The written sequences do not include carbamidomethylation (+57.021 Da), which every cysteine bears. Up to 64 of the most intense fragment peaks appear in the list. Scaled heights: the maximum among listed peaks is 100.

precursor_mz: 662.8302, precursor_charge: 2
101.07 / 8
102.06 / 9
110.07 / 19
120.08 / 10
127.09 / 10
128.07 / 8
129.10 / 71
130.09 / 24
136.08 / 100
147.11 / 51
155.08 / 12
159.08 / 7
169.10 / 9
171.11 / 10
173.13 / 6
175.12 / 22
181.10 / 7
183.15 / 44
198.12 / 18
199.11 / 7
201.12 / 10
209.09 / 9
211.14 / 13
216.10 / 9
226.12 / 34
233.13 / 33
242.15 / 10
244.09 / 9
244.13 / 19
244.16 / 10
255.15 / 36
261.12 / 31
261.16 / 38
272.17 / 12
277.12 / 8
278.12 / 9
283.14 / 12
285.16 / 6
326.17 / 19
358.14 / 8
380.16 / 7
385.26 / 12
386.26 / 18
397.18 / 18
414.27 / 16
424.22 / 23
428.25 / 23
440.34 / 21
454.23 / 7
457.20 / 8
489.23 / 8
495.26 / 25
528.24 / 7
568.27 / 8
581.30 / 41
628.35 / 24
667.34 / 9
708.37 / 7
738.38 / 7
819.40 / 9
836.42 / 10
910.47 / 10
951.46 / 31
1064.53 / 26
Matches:
1. YPLDQNVAYNK - near certain
Modified residues: none; Formula: C60H89N15O19; Precursor error: -0.1 ppm; Matched intensity: 61%; Bonds covered: 9 of 10; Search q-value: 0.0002; Organism: Caenorhabditis elegans; Neutral mass: 1323.646 Da; Order taken from the database: N6-V7
Peak assignments: 136.08 -> imm(Y), 129.10 -> y1-H2O, 147.11 -> y1, 183.15 -> internal PL-CO, 581.30 -> y10++, 261.16 -> y2, 233.13 -> a2, 261.12 -> b2, 951.46 -> y8, 1064.53 -> y9, 495.26 -> y4, 130.09 -> y1-NH3, 424.22 -> y3, 326.17 -> internal PLD, 244.13 -> y2-NH3, 211.14 -> internal PL, 171.11 -> internal VA, 836.42 -> y7, 244.09 -> internal DQ, 819.40 -> y7-NH3, 667.34 -> internal PLDQNV, 216.10 -> internal DQ-CO, 457.20 -> internal DQNV, 101.07 -> imm(Q), 568.27 -> internal PLDQN, 489.23 -> b4, 358.14 -> internal DQN, 708.37 -> y6, 454.23 -> internal PLDQ, 285.16 -> internal NVA

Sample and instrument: Organisms in this study: Caenorhabditis elegans and Homo sapiens. Enzyme: trypsin. The instrument was Q Exactive HF, and the fragmentation method was HCD.